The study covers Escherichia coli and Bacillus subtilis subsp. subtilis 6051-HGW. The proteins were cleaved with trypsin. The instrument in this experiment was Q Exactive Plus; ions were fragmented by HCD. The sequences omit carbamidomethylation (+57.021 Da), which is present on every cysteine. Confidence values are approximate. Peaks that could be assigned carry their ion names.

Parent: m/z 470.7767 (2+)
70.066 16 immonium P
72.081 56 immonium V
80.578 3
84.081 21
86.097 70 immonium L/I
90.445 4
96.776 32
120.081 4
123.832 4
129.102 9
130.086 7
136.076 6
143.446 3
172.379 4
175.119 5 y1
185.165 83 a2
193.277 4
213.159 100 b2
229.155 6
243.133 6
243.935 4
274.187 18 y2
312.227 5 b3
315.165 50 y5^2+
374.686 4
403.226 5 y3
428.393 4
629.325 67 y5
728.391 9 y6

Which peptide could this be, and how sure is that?
LVVPEEVR
Certainty: 99%